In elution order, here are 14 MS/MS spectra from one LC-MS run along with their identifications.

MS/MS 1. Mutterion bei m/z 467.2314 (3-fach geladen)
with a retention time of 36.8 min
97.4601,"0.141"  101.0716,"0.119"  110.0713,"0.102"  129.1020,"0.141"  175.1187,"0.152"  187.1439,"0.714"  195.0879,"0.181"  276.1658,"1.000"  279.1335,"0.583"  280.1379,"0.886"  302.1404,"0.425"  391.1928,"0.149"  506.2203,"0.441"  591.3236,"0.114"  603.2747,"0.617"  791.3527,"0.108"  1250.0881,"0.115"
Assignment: TLGHTVTSPDDTR, 99%
Precursor error: -1.1 ppm | Explained intensity: 67% | Cleavages seen: 6 of 12 | Neutral mass: 1398.672 Da
Fragment annotation: imm H = 110.0713, y1 = 175.1187, a2 = 187.1439, internal-GH = 195.0879, y2 = 276.1658, y5++ = 302.1404, y3 = 391.1928, y4 = 506.2203, b6-H2O = 591.3236, y5 = 603.2747, y7 = 791.3527

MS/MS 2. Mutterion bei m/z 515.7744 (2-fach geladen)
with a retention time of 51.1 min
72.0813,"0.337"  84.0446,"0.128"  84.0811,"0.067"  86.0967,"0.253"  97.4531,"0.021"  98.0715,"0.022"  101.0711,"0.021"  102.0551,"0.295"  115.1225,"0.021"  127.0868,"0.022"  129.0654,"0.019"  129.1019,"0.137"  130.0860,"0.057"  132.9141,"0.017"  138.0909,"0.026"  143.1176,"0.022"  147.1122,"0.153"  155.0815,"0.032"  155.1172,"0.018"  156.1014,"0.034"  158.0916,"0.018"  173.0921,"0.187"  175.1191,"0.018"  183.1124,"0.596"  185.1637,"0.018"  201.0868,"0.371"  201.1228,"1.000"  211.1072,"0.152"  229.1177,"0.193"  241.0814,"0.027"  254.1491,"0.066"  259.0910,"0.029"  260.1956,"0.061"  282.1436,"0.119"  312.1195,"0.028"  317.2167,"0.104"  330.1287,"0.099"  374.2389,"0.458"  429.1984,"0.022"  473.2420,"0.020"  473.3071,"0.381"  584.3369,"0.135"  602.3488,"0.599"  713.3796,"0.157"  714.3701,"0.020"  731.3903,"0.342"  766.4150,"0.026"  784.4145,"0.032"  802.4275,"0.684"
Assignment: EVAEEVGGLK, 99%
Precursor error: +0.0 ppm | Explained intensity: 86% | Cleavages seen: 8 of 9 | Neutral mass: 1029.534 Da
Fragment annotation: imm V = 72.0813, imm E-H2O = 84.0446, imm K-NH3 = 84.0811, imm L/I = 86.0967, a1 = 102.0551, y1-H2O = 129.1019, y1-NH3 = 130.0860, y1 = 147.1122, internal-AE-CO = 173.0921, internal-AE = 201.0868, a2 = 201.1228, b2-H2O = 211.1072, b2 = 229.1177, internal-EE-H2O = 241.0814, internal-EE = 259.0910, y2 = 260.1956, b3-H2O = 282.1436, internal-AEE-H2O = 312.1195, y3 = 317.2167, internal-AEE = 330.1287, y4 = 374.2389, b4 = 429.1984, y5 = 473.3071, y6-H2O = 584.3369, y6 = 602.3488, y7-H2O = 713.3796, y7-NH3 = 714.3701, y7 = 731.3903, y8-H2O = 784.4145, y8 = 802.4275

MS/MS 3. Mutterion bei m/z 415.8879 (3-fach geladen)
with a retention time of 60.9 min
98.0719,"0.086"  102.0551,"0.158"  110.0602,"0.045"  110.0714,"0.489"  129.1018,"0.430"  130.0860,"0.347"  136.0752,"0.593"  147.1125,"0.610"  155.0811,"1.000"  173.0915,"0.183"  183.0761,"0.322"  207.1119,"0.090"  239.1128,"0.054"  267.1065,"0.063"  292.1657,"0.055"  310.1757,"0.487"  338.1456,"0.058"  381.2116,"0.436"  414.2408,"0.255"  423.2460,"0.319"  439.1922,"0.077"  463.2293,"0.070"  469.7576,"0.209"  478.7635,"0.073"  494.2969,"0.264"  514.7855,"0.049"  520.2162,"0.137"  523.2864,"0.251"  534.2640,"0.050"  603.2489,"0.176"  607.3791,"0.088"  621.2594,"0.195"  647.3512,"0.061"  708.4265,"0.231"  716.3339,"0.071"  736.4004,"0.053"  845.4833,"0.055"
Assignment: EAAEHTLLAYK, 99%
Precursor error: +1.4 ppm | Explained intensity: 76% | Cleavages seen: 8 of 10 | Neutral mass: 1244.642 Da
Fragment annotation: a1 = 102.0551, imm H = 110.0714, y1-H2O = 129.1018, y1-NH3 = 130.0860, imm Y = 136.0752, y1 = 147.1125, a2 = 173.0915, b2-H2O = 183.0761, internal-HT = 239.1128, internal-EH = 267.1065, y2-H2O = 292.1657, y2 = 310.1757, internal-AEH = 338.1456, y3 = 381.2116, y7-H2O++ = 414.2408, y7++ = 423.2460, internal-AEHT = 439.1922, y8-H2O++ = 478.7635, y4 = 494.2969, b5-H2O = 520.2162, y9++ = 523.2864, y5 = 607.3791, b6-H2O = 621.2594, y6 = 708.4265, y7 = 845.4833

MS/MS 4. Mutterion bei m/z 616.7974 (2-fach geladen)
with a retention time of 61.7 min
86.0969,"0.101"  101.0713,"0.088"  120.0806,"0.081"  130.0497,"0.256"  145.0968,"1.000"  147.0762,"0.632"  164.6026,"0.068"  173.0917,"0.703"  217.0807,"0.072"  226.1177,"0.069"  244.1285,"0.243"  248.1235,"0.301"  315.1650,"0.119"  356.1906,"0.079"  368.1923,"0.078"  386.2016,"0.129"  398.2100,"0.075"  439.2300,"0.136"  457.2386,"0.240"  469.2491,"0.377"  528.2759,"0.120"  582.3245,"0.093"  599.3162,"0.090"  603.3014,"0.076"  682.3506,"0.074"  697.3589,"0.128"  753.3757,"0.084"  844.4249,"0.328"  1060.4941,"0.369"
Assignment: ATAAAPSASAAAWS, 90%
Precursor error: -2.5 ppm | Explained intensity: 44% | Cleavages seen: 4 of 13 | Neutral mass: 1231.580 Da
Fragment annotation: a2 = 145.0968, b2 = 173.0917, b3-H2O = 226.1177, b3 = 244.1285, b4 = 315.1650, b5-H2O = 368.1923, b5 = 386.2016, y12 = 1060.4941

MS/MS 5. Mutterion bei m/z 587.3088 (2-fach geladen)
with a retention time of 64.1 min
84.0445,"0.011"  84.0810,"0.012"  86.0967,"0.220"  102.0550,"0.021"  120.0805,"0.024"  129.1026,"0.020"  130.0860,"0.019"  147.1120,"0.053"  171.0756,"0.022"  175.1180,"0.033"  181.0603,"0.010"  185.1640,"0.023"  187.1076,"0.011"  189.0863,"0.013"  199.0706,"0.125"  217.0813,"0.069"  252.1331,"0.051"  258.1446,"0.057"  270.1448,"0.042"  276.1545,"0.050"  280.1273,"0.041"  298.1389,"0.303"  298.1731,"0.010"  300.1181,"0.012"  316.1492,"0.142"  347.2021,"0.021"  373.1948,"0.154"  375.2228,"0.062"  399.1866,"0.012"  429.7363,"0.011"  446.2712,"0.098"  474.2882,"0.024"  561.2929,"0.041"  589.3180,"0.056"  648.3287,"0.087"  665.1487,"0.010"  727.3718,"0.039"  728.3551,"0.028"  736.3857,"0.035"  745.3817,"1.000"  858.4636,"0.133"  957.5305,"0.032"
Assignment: ESVLPSDVTAR, 99%
Precursor error: -0.6 ppm | Explained intensity: 80% | Cleavages seen: 8 of 10 | Neutral mass: 1172.603 Da
Fragment annotation: imm E-H2O = 84.0445, imm L/I = 86.0967, a1 = 102.0550, y1 = 175.1180, internal-SV = 187.1076, a2 = 189.0863, b2-H2O = 199.0706, b2 = 217.0813, b3-H2O = 298.1389, internal-LPS = 298.1731, internal-PSD = 300.1181, b3 = 316.1492, y3 = 347.2021, y7++ = 373.1948, internal-PSDV = 399.1866, y8++ = 429.7363, y4 = 446.2712, y5 = 561.2929, y6 = 648.3287, y7-H2O = 727.3718, y7 = 745.3817, y8 = 858.4636, y9 = 957.5305

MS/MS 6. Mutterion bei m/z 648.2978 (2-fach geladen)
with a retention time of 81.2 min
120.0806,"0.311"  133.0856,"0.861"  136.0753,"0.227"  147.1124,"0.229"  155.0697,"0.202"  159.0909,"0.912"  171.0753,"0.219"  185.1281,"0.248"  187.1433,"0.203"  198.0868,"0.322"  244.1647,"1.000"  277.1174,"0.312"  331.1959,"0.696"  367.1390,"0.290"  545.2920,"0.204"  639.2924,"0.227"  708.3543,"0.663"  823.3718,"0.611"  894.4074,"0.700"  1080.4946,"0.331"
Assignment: QSWADYVDSPK, 99%
Precursor error: -1.5 ppm | Explained intensity: 62% | Cleavages seen: 7 of 10 | Neutral mass: 1294.581 Da
Fragment annotation: imm Y = 136.0753, y1 = 147.1124, imm W = 159.0909, b2-H2O = 198.0868, y2 = 244.1647, y3 = 331.1959, y5 = 545.2920, p-H2O++ = 639.2924, y6 = 708.3543, y7 = 823.3718, y9 = 1080.4946

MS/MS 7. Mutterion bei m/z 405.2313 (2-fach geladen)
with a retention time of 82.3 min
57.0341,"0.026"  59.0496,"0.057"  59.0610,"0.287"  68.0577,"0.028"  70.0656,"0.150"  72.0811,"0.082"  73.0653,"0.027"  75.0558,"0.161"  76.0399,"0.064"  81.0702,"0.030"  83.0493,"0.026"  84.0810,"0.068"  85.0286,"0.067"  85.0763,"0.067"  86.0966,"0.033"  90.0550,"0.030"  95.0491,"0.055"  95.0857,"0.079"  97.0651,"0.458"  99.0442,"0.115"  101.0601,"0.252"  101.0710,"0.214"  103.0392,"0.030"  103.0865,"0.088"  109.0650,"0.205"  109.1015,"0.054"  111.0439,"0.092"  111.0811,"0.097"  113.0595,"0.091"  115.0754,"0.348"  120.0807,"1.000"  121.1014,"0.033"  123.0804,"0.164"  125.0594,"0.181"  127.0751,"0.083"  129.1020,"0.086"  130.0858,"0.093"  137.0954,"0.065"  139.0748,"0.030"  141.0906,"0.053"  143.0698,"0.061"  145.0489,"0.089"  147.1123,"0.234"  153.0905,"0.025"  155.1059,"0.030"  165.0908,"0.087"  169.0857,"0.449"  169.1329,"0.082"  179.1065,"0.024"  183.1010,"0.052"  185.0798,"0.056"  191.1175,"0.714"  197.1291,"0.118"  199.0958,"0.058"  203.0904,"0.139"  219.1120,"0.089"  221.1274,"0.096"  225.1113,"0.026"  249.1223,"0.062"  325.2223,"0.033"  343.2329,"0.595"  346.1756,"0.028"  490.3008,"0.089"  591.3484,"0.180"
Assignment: AFTFPVK, 95%
Precursor error: -0.3 ppm | Explained intensity: 40% | Cleavages seen: 4 of 6 | Neutral mass: 808.448 Da
Fragment annotation: imm P = 70.0656, imm V = 72.0811, imm K-NH3 = 84.0810, imm F = 120.0807, y1-H2O = 129.1020, y1-NH3 = 130.0858, y1 = 147.1123, a2 = 191.1175, b2 = 219.1120, y3-H2O = 325.2223, y3 = 343.2329, internal-TFP = 346.1756, y4 = 490.3008, y5 = 591.3484

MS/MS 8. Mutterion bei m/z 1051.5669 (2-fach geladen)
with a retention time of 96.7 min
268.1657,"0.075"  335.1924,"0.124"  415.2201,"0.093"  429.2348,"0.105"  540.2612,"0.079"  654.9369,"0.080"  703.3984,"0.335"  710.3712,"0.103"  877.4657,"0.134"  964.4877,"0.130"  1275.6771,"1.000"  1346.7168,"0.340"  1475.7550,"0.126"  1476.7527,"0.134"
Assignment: VVSVELEAPTLSSSPATVSTK, 90%
Precursor error: +1.8 ppm | Explained intensity: 91% | Cleavages seen: 7 of 20 | Neutral mass: 2101.119 Da
Fragment annotation: b3-H2O = 268.1657, y3 = 335.1924, internal-VSVE = 415.2201, internal-SVEL = 429.2348, y7 = 703.3984, y9 = 877.4657, y10 = 964.4877, y13 = 1275.6771, y14 = 1346.7168, y15 = 1475.7550, y15 M+1 = 1476.7527

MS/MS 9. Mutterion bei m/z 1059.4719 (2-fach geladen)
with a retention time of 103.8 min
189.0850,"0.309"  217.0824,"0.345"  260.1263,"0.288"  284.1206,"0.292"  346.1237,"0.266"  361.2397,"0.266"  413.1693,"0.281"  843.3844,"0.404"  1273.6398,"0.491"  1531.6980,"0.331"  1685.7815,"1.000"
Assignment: SEESPGEEFTEDGLSYTLK, 90%
Precursor error: -1.5 ppm | Explained intensity: 87% | Cleavages seen: 6 of 18 | Neutral mass: 2116.929 Da
Fragment annotation: a2 = 189.0850, b2 = 217.0824, internal-PGE = 284.1206, b3 = 346.1237, y3 = 361.2397, y15++ = 843.3844, y11 = 1273.6398, y13 = 1531.6980, y15 = 1685.7815

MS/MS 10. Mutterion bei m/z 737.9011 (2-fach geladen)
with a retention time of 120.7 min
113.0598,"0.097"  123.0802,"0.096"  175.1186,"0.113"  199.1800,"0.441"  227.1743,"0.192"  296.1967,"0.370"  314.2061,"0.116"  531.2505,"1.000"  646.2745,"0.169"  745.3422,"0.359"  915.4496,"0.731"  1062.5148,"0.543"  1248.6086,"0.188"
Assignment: ILSVFGIVDGPSDR, 99%
Precursor error: +3.3 ppm | Explained intensity: 96% | Cleavages seen: 8 of 13 | Neutral mass: 1473.788 Da
Fragment annotation: y1 = 175.1186, a2 = 199.1800, b2 = 227.1743, b3-H2O = 296.1967, b3 = 314.2061, y5 = 531.2505, y6 = 646.2745, y7 = 745.3422, y9 = 915.4496, y10 = 1062.5148, y12 = 1248.6086

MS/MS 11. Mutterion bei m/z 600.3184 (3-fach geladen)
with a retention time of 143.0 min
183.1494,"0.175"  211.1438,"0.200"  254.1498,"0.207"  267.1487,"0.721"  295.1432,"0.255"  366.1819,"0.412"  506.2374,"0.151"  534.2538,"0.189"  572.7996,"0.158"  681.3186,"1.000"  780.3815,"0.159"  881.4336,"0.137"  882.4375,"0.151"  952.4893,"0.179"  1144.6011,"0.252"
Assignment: FFAISAPLATVFDNTGK, 90%
Precursor error: +1.8 ppm | Explained intensity: 92% | Cleavages seen: 7 of 16 | Neutral mass: 1797.933 Da
Fragment annotation: internal-PL-CO = 183.1494, internal-PL = 211.1438, a2 = 267.1487, b2 = 295.1432, b3 = 366.1819, y5 = 534.2538, y11-H2O++ = 572.7996, y6 = 681.3186, y7 = 780.3815, y8 = 881.4336, y8 M+1 = 882.4375, y9 = 952.4893, y11-H2O = 1144.6011

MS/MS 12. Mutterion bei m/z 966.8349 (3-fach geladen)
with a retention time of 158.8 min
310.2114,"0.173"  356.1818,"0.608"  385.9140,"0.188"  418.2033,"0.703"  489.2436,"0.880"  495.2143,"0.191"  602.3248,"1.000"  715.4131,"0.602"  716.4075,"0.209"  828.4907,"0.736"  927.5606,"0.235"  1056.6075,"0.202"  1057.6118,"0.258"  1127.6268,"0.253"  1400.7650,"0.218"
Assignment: TEAGATPLVLAAQAGM(ox)SDAAEVLLLAGADR, 90%
Precursor error: +0.8 ppm | Explained intensity: 81% | Cleavages seen: 9 of 29 | Neutral mass: 2897.483 Da
Fragment annotation: internal-PLV = 310.2114, y4 = 418.2033, y5 = 489.2436, y6 = 602.3248, y7 = 715.4131, y8 = 828.4907, y9 = 927.5606, y10 = 1056.6075, y10 M+1 = 1057.6118, y11 = 1127.6268, y14 = 1400.7650

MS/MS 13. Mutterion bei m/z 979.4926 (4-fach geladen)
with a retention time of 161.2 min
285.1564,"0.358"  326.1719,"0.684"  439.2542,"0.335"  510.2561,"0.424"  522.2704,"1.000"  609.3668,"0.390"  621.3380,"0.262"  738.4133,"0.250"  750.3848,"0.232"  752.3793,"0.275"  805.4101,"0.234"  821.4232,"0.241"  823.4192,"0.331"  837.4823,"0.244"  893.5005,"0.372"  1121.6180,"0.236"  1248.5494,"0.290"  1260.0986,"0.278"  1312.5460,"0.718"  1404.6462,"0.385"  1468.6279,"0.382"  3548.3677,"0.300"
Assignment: GVQPLLDAVVEYLPSPLDIEAVQGVDM(ox)NDAEVSM(ox)IR, 90%
Precursor error: +2.1 ppm | Explained intensity: 72% | Cleavages seen: 9 of 35 | Neutral mass: 3913.941 Da
Fragment annotation: b3 = 285.1564, internal-PLD = 326.1719, internal-PLLD = 439.2542, internal-PSPLD = 510.2561, y4 = 522.2704, y5 = 621.3380, y6 = 750.3848, y7 = 821.4232, b9 = 893.5005, b11 = 1121.6180, y11-CH4SO = 1248.5494, y11 = 1312.5460, y13-CH4SO = 1404.6462, y13 = 1468.6279

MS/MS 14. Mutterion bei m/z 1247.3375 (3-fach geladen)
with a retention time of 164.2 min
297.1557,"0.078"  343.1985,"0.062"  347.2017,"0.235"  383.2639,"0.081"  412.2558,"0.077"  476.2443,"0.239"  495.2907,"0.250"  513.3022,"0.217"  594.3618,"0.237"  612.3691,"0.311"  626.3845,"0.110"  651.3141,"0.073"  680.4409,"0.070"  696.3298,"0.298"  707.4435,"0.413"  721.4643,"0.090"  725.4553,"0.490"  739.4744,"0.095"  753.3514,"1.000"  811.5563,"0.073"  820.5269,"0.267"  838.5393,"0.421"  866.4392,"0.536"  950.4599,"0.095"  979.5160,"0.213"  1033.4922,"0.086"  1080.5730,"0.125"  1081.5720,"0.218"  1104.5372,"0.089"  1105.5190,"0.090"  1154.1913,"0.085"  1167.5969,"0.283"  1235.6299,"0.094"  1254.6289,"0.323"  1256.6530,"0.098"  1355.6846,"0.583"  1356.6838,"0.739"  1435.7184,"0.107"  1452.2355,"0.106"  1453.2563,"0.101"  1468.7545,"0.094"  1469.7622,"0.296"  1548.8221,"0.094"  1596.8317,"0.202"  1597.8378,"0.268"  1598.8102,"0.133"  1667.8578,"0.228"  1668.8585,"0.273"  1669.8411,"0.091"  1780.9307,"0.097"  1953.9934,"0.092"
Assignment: TAAVGLVLLPGAAPAADVAETALAQITSSTLLGGYEATR, 99%
Precursor error: -3.7 ppm | Explained intensity: 78% | Cleavages seen: 19 of 38 | Neutral mass: 3738.991 Da
Fragment annotation: internal-PGAA = 297.1557, b4 = 343.1985, y3 = 347.2017, internal-GLVL = 383.2639, y4 = 476.2443, b6-H2O = 495.2907, b6 = 513.3022, b7-H2O = 594.3618, b7 = 612.3691, y6 = 696.3298, b8-H2O = 707.4435, b8 = 725.4553, y7 = 753.3514, b9-H2O = 820.5269, b9 = 838.5393, y8 = 866.4392, y9 = 979.5160, y10 = 1080.5730, y11 = 1167.5969, y12 = 1254.6289, y13 = 1355.6846, y13 M+1 = 1356.6838, y14 = 1468.7545, y15 = 1596.8317, y15 M+1 = 1597.8378, y16 = 1667.8578, y16 M+1 = 1668.8585, y17 = 1780.9307

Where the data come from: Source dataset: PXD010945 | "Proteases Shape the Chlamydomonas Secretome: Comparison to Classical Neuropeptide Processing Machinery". The sample was taken from Chlamydomonas reinhardtii. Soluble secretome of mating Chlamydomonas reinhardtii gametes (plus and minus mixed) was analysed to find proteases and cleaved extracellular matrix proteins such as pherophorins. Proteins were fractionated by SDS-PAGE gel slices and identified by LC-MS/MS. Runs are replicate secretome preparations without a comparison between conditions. Experimental condition: material: soluble secretome of mating gametes; extract: SDS-PAGE gel slice, tryptic digest. The protease used was trypsin. Analysis was carried out on Orbitrap Fusion.